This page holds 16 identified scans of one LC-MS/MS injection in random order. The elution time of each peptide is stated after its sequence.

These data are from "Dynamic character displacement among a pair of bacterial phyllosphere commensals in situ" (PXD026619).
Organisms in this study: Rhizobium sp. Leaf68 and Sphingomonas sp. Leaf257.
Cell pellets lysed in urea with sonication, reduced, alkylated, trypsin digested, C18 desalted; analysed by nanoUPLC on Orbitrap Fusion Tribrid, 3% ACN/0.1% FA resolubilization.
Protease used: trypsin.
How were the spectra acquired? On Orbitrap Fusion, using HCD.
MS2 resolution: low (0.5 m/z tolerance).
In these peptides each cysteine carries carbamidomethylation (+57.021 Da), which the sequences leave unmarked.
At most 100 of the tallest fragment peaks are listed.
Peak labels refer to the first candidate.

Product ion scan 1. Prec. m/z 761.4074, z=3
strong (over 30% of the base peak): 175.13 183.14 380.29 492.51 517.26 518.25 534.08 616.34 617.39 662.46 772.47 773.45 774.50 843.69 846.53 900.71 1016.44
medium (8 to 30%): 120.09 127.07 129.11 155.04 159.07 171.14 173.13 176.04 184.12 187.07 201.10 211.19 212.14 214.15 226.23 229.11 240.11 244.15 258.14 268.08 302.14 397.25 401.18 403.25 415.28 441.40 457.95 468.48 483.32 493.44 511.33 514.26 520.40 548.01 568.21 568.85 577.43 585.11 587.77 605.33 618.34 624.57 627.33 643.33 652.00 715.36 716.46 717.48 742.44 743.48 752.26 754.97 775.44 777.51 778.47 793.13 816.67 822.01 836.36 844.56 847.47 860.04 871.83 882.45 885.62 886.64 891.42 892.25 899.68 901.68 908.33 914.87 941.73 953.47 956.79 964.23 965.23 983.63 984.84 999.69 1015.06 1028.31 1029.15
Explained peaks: [(175.13, "y1 +R"), (605.33, "y5"), (380.29, "y7^2 +PG"), (846.53, "y8 +S"), (1016.44, "y10 +GL"), (1029.15, "y20^2"), (226.23, "b3 +APG"), (882.45, "b9"), (953.47, "b10 +A"), (577.43, "b12^2 +LS"), (534.08, "b11^2 or y4"), (662.46, "y6 or b14^2"), (847.47, "y8 M+1")]
Likeliest peptide: APGTVTPEEALSLGLSPGAPVYR
Conf.: 99%
tR = 92.9 min

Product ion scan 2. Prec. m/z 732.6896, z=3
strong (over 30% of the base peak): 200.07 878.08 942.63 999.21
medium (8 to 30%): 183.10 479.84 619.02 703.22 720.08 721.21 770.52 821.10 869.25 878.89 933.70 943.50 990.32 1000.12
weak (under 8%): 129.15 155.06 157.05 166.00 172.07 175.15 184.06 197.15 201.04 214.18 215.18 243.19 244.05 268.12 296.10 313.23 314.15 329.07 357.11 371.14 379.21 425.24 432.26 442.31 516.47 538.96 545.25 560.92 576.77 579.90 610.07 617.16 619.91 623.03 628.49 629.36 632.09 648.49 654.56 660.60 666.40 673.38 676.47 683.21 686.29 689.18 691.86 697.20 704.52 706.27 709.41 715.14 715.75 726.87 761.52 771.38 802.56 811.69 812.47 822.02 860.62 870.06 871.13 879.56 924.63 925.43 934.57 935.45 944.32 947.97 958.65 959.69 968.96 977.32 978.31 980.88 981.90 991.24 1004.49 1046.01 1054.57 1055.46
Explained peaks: [(175.15, "y1 +R"), (958.65, "y7"), (479.84, "y7^2"), (619.02, "y9^2 +YD"), (676.47, "y10^2 +D"), (720.08, "y11^2 +S"), (770.52, "y12^2 +T"), (821.10, "y13^2 +T"), (878.08, "y14^2 +N"), (942.63, "y15^2 +E"), (999.21, "y16^2 +I"), (200.07, "b2 +AQ"), (313.23, "b3 +I"), (442.31, "b4 +E"), (933.70, "y15-18^2"), (703.22, "y17-18^3"), (183.10, "b2-17"), (869.25, "y14-18^2 or y14-17^2"), (990.32, "y16-18^2 or y16-17^2"), (726.87, "precursor-18^3"), (959.69, "y7 M+1")]
Likeliest peptide: AQIENTTSDYDREKLQER
Conf.: 99%
tR = 27.4 min

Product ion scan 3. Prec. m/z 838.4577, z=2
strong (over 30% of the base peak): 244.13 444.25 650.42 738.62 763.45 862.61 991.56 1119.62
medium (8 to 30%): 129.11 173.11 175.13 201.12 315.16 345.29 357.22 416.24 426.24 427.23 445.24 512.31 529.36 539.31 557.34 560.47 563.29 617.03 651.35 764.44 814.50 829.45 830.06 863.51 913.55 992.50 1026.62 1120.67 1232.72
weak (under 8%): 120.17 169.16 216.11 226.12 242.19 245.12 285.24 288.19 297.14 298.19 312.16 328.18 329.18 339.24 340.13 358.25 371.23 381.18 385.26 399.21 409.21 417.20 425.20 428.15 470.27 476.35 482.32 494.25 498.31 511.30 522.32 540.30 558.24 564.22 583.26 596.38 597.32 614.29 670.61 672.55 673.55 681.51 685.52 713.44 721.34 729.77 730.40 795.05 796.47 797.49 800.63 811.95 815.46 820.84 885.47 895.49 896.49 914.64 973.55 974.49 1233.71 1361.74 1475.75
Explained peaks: [(175.13, "y1 +R"), (288.19, "y2 +L"), (345.29, "y3 +G"), (476.35, "y4 +M"), (563.29, "y5 +S"), (650.42, "y6 +S"), (763.45, "y7 +L"), (862.61, "y8 +V"), (991.56, "y9 +E"), (1119.62, "y10 +K"), (560.47, "y10^2"), (1232.72, "y11 +I"), (617.03, "y11^2"), (1361.74, "y12 +E"), (681.51, "y12^2"), (1475.75, "y13 +N"), (738.62, "y13^2"), (795.05, "y14^2 +L"), (201.12, "b2 +SL"), (315.16, "b3 +N"), (444.25, "b4 +E"), (557.34, "b5 +I"), (685.52, "b6 +K"), (814.50, "b7 +E"), (913.55, "b8 +V"), (1026.62, "b9 +L"), (328.18, "y3-17"), (973.55, "y9-18"), (297.14, "b3-18"), (298.19, "b3-17"), (426.24, "b4-18"), (427.23, "b4-17"), (539.31, "b5-18"), (796.47, "b7-18"), (895.49, "b8-18"), (896.49, "b8-17"), (173.11, "a2"), (416.24, "a4"), (529.36, "a5"), (829.45, "precursor-18^2"), (428.15, "b4-17 M+1"), (445.24, "b4 M+1"), (558.24, "b5 M+1"), (564.22, "y5 M+1"), (651.35, "y6 M+1"), (764.44, "y7 M+1"), (815.46, "b7 M+1"), (863.51, "y8 M+1"), (914.64, "b8 M+1"), (992.50, "y9 M+1"), (1120.67, "y10 M+1"), (1233.71, "y11 M+1")]
Likeliest peptide: SLNEIKEVLSSMGLR
Conf.: 99%
tR = 102.6 min

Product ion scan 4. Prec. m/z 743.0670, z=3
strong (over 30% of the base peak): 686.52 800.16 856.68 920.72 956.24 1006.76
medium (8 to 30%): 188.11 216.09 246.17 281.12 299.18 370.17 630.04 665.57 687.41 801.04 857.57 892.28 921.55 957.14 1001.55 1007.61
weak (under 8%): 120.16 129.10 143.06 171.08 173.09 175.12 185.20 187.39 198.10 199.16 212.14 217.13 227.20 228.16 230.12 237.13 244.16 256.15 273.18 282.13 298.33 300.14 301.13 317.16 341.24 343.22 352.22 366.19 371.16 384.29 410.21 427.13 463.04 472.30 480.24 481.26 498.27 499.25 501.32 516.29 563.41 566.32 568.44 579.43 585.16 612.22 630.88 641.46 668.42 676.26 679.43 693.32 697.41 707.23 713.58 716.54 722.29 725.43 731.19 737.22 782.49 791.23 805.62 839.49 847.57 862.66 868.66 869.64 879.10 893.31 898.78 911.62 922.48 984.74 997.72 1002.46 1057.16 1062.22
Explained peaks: [(175.12, "y1 +R"), (246.17, "y2 +A"), (472.30, "y4 +PE"), (1001.55, "y9"), (630.04, "y11^2 +TR"), (686.52, "y12^2 +I"), (800.16, "y14^2 +NI"), (856.68, "y15^2 +I"), (892.28, "y16^2 +A"), (920.72, "y17^2 +G"), (956.24, "y18^2 +A"), (1006.76, "y19^2 +T"), (216.09, "b2 +NT"), (317.16, "b3 +T"), (516.29, "b6 +AGA"), (665.57, "y19-18^3"), (299.18, "b3-18"), (370.17, "b4-18"), (188.11, "a2 or y3^2"), (120.16, "imm F"), (1002.46, "y9 M+1")]
Likeliest peptide: NTTAGAINIITRPPSFTPEAR
Conf.: 99%
tR = 74.7 min

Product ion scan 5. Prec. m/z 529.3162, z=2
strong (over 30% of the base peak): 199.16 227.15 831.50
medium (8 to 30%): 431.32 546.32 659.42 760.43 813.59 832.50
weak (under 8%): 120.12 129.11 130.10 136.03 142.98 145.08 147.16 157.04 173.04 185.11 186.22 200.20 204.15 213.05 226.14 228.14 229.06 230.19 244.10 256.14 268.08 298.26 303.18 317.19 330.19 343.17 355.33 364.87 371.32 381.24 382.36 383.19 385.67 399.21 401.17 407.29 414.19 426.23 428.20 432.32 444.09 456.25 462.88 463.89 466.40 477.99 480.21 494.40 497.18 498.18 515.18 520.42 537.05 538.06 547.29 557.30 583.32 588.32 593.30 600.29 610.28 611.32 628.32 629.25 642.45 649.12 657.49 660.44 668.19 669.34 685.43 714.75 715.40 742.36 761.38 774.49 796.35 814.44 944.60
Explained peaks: [(204.15, "y2 +GK"), (317.19, "y3 +L"), (431.32, "y4 +N"), (546.32, "y5 +D"), (659.42, "y6 +L"), (760.43, "y7 +T"), (831.50, "y8 +A"), (944.60, "y9 +I"), (227.15, "b2 +LI"), (298.26, "b3 +A"), (399.21, "b4 +T"), (414.19, "y4-17"), (813.59, "y8-18"), (381.24, "b4-18"), (199.16, "a2"), (432.32, "y4 M+1"), (547.29, "y5 M+1"), (660.44, "y6 M+1"), (761.38, "y7 M+1"), (832.50, "y8 M+1")]
Likeliest peptide: LIATLDNLGK
Conf.: 99%
tR = 60.1 min

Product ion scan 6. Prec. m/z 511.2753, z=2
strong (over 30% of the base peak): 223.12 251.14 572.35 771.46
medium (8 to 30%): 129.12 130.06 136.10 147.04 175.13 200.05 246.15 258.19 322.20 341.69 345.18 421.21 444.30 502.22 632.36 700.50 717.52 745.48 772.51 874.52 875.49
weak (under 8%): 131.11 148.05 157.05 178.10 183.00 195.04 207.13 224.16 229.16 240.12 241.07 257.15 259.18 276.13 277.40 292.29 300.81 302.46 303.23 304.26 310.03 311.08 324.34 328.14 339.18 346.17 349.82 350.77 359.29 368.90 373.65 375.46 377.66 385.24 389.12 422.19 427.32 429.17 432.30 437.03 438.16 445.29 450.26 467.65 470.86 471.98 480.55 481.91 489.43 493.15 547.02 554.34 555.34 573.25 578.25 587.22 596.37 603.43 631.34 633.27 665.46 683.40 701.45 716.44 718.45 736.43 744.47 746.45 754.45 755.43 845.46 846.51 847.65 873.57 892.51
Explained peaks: [(175.13, "y1 +R"), (246.15, "y2 +A"), (345.18, "y3 +V"), (444.30, "y4 +V"), (572.35, "y5 +Q"), (700.50, "y6 +Q"), (771.46, "y7 +A"), (251.14, "b2 +SY"), (322.20, "b3 +A"), (450.26, "b4 +Q"), (578.25, "b5 +Q"), (229.16, "y2-17"), (427.32, "y4-17"), (555.34, "y5-17"), (683.40, "y6-17"), (754.45, "y7-17"), (223.12, "a2"), (502.22, "precursor-18^2"), (136.10, "imm Y"), (445.29, "y4 M+1"), (573.25, "y5 M+1"), (701.45, "y6 M+1"), (755.43, "y7-17 M+1"), (772.51, "y7 M+1")]
Likeliest peptide: SYAQQVVAR
Conf.: 99%
tR = 25.6 min

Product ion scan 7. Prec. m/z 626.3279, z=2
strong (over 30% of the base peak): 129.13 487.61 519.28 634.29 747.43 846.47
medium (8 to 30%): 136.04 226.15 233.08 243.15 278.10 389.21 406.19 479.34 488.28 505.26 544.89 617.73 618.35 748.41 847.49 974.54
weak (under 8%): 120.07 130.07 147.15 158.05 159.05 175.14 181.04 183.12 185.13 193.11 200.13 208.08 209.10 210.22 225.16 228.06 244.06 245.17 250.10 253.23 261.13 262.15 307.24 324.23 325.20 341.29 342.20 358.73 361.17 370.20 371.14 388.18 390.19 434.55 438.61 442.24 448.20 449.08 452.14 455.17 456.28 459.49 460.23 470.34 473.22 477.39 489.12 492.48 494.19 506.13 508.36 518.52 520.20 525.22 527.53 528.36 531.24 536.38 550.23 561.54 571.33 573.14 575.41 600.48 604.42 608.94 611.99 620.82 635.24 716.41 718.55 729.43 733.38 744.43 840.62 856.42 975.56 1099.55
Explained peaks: [(175.14, "y1 +R"), (262.15, "y2 +S"), (448.20, "y3 +W"), (519.28, "y4 +A"), (634.29, "y5 +D"), (747.43, "y6 +I"), (846.47, "y7 +V"), (974.54, "y8 +K"), (487.61, "y8^2"), (544.89, "y9^2 +N"), (278.10, "b2 +YN"), (406.19, "b3 +K"), (505.26, "b4 +V"), (618.35, "b5 +I"), (733.38, "b6 +D"), (158.05, "y1-17"), (245.17, "y2-17"), (729.43, "y6-18"), (261.13, "b2-17"), (388.18, "b3-18"), (389.21, "b3-17"), (488.28, "b4-17"), (716.41, "b6-17"), (250.10, "a2"), (390.19, "b3-17 M+1"), (489.12, "b4-17 M+1"), (506.13, "b4 M+1"), (520.20, "y4 M+1"), (635.24, "y5 M+1"), (748.41, "y6 M+1"), (847.49, "y7 M+1"), (975.56, "y8 M+1")]
Likeliest peptide: YNKVIDAWSR
Conf.: 99%
tR = 42.6 min

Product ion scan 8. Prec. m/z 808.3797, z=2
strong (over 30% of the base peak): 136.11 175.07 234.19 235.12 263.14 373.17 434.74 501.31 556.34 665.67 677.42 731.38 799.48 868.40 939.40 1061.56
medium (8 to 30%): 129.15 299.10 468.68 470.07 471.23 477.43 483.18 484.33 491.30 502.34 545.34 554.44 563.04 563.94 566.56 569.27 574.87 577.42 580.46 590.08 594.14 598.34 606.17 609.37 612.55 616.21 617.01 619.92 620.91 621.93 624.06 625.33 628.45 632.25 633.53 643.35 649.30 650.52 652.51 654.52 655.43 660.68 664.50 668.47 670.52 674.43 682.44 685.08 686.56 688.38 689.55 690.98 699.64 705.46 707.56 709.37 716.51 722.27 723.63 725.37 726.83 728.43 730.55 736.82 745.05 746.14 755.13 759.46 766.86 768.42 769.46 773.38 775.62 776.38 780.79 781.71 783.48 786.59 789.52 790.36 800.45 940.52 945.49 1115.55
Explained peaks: [(175.07, "y1 +R"), (373.17, "y3 +PT"), (501.31, "y4 +Q"), (616.21, "y5 +D"), (731.38, "y6 +D"), (868.40, "y7 +H"), (434.74, "y7^2"), (939.40, "y8 +A"), (620.91, "y10^2 +DW"), (726.83, "y12^2 +VL"), (263.14, "b2 +YV"), (491.30, "b4 +LD"), (1115.55, "b9"), (598.34, "y5-18"), (235.12, "a2"), (649.30, "a5"), (677.42, "b5 or y11^2"), (799.48, "precursor-18^2"), (502.34, "y4 M+1"), (940.52, "y8 M+1")]
Likeliest peptide: YVLDWAHDDQPTR
Conf.: 99%
tR = 55.3 min

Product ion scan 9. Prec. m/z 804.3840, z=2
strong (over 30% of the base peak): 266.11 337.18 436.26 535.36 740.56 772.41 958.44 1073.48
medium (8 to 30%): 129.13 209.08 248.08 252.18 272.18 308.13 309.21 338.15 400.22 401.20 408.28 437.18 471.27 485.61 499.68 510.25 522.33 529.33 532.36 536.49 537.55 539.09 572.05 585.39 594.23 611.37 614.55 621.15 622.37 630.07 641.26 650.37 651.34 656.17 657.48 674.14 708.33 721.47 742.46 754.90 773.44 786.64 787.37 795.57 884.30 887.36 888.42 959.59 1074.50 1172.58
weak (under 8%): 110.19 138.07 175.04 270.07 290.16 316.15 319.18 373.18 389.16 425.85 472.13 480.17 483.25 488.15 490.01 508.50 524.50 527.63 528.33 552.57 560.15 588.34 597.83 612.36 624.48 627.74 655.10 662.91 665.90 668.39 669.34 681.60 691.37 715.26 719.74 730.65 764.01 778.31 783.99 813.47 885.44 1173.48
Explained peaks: [(175.04, "y1 +R"), (272.18, "y2 +P"), (400.22, "y3 +Q"), (529.33, "y4 +E"), (715.26, "y5 +W"), (772.41, "y6 +G"), (887.36, "y7 +D"), (958.44, "y8 +A"), (1073.48, "y9 +D"), (537.55, "y9^2"), (1172.58, "y10 +V"), (740.56, "y13^2 +HAV"), (129.13, "b2 +GA"), (266.11, "b3 +H"), (337.18, "b4 +A"), (436.26, "b5 +V"), (535.36, "b6 +V"), (650.37, "b7 +D"), (721.47, "b8 +A"), (248.08, "b3-18"), (319.18, "b4-18"), (309.21, "a4"), (408.28, "a5"), (795.57, "precursor-18^2"), (110.19, "imm H"), (437.18, "b5 M+1"), (536.49, "b6 M+1"), (651.34, "b7 M+1"), (773.44, "y6 M+1"), (888.42, "y7 M+1"), (959.59, "y8 M+1"), (1074.50, "y9 M+1"), (1173.48, "y10 M+1")]
Likeliest peptide: GAHAVVDADGWEQPR
Conf.: 99%
tR = 40.7 min

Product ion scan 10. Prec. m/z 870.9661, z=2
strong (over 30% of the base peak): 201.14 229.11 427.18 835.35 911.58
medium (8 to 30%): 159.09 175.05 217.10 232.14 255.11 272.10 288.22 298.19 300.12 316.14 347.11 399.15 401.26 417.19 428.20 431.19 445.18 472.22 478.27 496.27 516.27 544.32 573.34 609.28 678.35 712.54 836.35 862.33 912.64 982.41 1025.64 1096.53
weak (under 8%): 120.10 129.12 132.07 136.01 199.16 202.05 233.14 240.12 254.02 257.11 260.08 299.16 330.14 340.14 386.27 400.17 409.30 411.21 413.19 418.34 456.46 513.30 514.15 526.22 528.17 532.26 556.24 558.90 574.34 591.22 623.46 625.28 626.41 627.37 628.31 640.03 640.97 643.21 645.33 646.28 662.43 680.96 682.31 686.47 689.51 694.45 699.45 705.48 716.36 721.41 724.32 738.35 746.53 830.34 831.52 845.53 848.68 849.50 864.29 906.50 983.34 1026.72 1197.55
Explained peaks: [(175.05, "y1 +R"), (288.22, "y2 +I"), (401.26, "y3 +L"), (472.22, "y4 +A"), (573.34, "y5 +T"), (686.47, "y6 +L"), (911.58, "y8 +PQ"), (1025.64, "y9 +N"), (513.30, "y9^2"), (300.12, "b2 +WL"), (428.20, "b3 +Q"), (556.24, "b4 +Q"), (716.36, "b5 +C"), (830.34, "b6 +N"), (712.54, "y12-18^2"), (411.21, "b3-17"), (272.10, "a2"), (574.34, "y5 M+1"), (912.64, "y8 M+1"), (1026.72, "y9 M+1")]
Likeliest peptide: WLQQCNPQLTALIR
Conf.: 99%
tR = 84.2 min

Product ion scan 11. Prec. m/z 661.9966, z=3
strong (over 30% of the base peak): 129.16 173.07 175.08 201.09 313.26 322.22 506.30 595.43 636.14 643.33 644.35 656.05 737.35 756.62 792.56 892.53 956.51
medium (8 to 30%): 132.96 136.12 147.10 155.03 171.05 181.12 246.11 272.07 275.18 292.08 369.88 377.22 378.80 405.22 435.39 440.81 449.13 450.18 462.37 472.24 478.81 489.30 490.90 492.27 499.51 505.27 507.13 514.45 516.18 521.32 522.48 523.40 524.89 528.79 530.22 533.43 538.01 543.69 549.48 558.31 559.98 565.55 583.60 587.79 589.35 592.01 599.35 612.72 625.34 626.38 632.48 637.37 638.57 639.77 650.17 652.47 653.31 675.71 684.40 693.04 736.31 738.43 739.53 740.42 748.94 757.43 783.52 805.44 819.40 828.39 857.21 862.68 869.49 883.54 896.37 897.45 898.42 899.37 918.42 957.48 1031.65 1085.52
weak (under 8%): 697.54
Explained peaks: [(175.08, "y1 +R"), (405.22, "y3 +TE"), (506.30, "y4 +T"), (643.33, "y5 +H"), (322.22, "y5^2"), (869.49, "y7 +LI"), (956.51, "y8 +S"), (1085.52, "y9 +E"), (636.14, "y11^2 +NA"), (693.04, "y12^2 +N"), (792.56, "y14^2 +AK"), (857.21, "y15^2 +E"), (892.53, "y16^2 +A"), (595.43, "y16^3"), (201.09, "b2 +AE"), (272.07, "b3 +A"), (472.24, "b5 +EA"), (828.39, "b8 +KNN"), (450.18, "b9^2 +A"), (558.31, "b11^2 +ES"), (625.34, "y5-18"), (697.54, "b7-17"), (173.07, "a2"), (756.62, "y13^2 or y6"), (656.05, "precursor-18^3"), (507.13, "y4 M+1"), (644.35, "y5 M+1"), (957.48, "y8 M+1")]
Likeliest peptide: AEAEAKNNAESLIHTTER
Conf.: 99%
tR = 33.3 min

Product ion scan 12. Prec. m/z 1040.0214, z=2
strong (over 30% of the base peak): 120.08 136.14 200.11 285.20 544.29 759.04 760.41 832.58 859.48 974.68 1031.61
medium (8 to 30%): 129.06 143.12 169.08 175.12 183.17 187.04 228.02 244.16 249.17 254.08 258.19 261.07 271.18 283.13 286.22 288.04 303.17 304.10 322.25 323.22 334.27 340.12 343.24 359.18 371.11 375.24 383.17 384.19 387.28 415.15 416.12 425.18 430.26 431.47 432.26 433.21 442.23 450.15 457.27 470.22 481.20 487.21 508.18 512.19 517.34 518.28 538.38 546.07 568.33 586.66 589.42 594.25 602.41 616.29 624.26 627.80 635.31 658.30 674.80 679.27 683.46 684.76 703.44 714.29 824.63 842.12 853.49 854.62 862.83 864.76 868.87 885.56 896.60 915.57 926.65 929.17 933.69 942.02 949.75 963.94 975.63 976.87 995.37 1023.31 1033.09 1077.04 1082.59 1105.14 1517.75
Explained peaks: [(518.28, "y4"), (589.42, "y5 +A"), (703.44, "y7 +GG"), (760.41, "y8 +G"), (859.48, "y9 +V"), (544.29, "y11^2 +LD"), (759.04, "y15^2"), (832.58, "y16^2 +F"), (926.65, "y18^2 +GM"), (228.02, "b2 +LN"), (285.20, "b3 +G"), (416.12, "b4 +M"), (258.19, "y2-18"), (387.28, "y3-17"), (714.29, "b7-17"), (200.11, "a2"), (974.68, "y10 or y19-18^2"), (120.08, "imm F")]
Likeliest peptide: LNGMFPANFLDVGGGANKEK
Conf.: 99%
tR = 89.9 min

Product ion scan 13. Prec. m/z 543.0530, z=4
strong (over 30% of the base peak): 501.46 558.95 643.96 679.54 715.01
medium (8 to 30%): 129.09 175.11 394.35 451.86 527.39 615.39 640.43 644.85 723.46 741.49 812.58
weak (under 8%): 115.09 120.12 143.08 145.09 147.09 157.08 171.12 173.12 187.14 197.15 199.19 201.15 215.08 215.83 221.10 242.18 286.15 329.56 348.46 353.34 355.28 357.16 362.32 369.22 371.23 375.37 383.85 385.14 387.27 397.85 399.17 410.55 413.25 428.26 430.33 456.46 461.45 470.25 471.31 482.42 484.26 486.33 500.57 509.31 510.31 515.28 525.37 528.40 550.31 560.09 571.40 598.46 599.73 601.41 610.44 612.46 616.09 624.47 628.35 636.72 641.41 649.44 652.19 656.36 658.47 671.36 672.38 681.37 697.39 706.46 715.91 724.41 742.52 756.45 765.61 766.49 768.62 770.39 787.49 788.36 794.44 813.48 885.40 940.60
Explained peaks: [(175.11, "y1 +R"), (430.33, "y3 +VR"), (658.47, "y5 +VE"), (787.49, "y6 +E"), (451.86, "y7^2 +D"), (501.46, "y8^2 +V"), (558.95, "y9^2 +D"), (615.39, "y10^2 +I"), (643.96, "y11^2 +G"), (679.54, "y12^2 +A"), (715.01, "y13^2 +A"), (242.18, "b2 +KL"), (355.28, "b3 +L"), (640.43, "b6 +GDL"), (741.49, "b7 +T"), (812.58, "b8 +A"), (940.60, "b10 +AG"), (509.31, "b5-18"), (723.46, "b7-18"), (394.35, "b4-18 or y6^2"), (527.39, "b5 or b11^2"), (724.41, "b7-18 M+1"), (742.52, "b7 M+1"), (788.36, "y6 M+1"), (813.48, "b8 M+1")]
Likeliest peptide: KLLGDLTAAGIDVDEVEVRR
Conf.: 99%
tR = 75.6 min

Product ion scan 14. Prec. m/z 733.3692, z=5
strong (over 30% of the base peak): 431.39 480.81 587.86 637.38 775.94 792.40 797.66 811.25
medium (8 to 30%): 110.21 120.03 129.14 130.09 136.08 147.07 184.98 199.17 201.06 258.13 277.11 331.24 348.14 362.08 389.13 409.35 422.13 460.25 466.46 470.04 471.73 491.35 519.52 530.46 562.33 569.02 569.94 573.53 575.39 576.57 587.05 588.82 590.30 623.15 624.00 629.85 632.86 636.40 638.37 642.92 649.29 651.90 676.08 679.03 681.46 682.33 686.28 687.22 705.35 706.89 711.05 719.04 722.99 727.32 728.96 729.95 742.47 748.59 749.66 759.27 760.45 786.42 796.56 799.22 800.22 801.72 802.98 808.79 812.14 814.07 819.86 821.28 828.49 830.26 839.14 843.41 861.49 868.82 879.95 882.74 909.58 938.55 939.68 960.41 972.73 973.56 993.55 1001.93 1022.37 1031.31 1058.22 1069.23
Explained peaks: [(147.07, "y1 +K"), (389.13, "y3 +LE"), (460.25, "y4 +A"), (573.53, "y5 +I"), (686.28, "y6 +L"), (938.55, "y8 +HD"), (972.73, "y18^2"), (1022.37, "y19^2 +V"), (797.66, "y22^3 +FEA"), (760.45, "b6"), (861.49, "b7 +T"), (431.39, "b7^2"), (960.41, "b8 +V"), (480.81, "b8^2"), (530.46, "b9^2 +V"), (587.86, "b10^2 +D"), (637.38, "b11^2 +V"), (711.05, "b12^2 +F"), (843.41, "b7-18"), (362.08, "a3"), (811.25, "b14^2 or y15^2"), (879.95, "y16^2 or b16-18^2"), (120.03, "imm F")]
Likeliest peptide: HHDRDVTVVDVFEAVGQHAAGNCPLHDLIALEK
Conf.: 99%
tR = 102.1 min

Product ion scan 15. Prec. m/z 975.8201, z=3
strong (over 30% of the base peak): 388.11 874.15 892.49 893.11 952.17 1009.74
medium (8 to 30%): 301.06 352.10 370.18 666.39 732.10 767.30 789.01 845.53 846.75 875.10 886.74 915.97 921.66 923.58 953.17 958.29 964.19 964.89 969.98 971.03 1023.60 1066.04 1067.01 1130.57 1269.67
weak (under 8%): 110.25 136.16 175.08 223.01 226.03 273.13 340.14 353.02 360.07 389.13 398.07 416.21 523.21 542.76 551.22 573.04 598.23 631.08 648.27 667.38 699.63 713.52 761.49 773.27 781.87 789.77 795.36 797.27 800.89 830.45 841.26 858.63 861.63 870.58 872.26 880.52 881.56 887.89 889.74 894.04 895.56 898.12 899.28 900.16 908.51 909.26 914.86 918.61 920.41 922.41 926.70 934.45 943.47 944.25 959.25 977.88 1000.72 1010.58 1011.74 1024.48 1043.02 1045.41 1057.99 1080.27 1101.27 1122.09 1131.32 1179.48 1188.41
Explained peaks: [(175.08, "y1 +R"), (830.45, "y8"), (732.10, "y13^2"), (789.01, "y14^2 +N"), (845.53, "y15^2 +I"), (874.15, "y16^2 +G"), (923.58, "y17^2 +V"), (952.17, "y18^2 +G"), (1009.74, "y19^2 +D"), (1066.04, "y20^2 +L"), (1130.57, "y21^2 +E"), (1269.67, "y23^2 +YD"), (892.49, "y24^3 +H"), (921.66, "y25^3 +S"), (388.11, "b3 +YSH"), (551.22, "b4 +Y"), (666.39, "b5 +D"), (795.36, "b6 +E"), (908.51, "b7 +L"), (1023.60, "b8 +D"), (1179.48, "b10 +GV"), (915.97, "b16^2"), (370.18, "b3-18"), (648.27, "b5-18"), (767.30, "a6"), (969.98, "precursor-18^3"), (110.25, "imm H"), (389.13, "b3 M+1"), (667.38, "b5 M+1"), (1024.48, "b8 M+1")]
Likeliest peptide: YSHYDELDGVGINPNRHQLMAGLGLR
Conf.: 99%
tR = 73.8 min

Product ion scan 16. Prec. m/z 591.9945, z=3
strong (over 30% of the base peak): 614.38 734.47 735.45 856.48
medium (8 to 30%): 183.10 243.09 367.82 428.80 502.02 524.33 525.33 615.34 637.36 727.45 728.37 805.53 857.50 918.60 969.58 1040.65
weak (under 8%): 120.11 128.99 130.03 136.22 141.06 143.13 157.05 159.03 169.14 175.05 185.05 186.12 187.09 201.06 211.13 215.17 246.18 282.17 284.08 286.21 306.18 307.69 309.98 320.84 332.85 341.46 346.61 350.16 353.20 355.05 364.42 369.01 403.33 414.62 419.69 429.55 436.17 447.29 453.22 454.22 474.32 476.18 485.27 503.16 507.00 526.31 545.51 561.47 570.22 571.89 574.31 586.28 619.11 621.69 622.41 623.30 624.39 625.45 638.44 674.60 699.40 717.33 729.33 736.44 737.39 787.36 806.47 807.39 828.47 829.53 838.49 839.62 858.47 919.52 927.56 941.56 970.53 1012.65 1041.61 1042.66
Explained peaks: [(306.18, "y2 +MR"), (453.22, "y3 +F"), (524.33, "y4 +A"), (637.36, "y5 +I"), (734.47, "y6 +P"), (367.82, "y6^2"), (805.53, "y7 +A"), (918.60, "y8 +I"), (243.09, "b5^2"), (614.38, "b6 +E"), (727.45, "b7 +I"), (856.48, "b8 +E"), (428.80, "b8^2"), (969.58, "b9 +I"), (1040.65, "b10 +A"), (120.11, "imm F"), (454.22, "y3 M+1"), (525.33, "y4 M+1"), (615.34, "b6 M+1"), (638.44, "y5 M+1"), (728.37, "b7 M+1"), (735.45, "y6 M+1"), (806.47, "y7 M+1"), (857.50, "b8 M+1"), (919.52, "y8 M+1"), (970.53, "b9 M+1"), (1041.61, "b10 M+1")]
Likeliest peptide: RIASGEIEIAPIAFMR
Conf.: 99%
tR = 91.1 min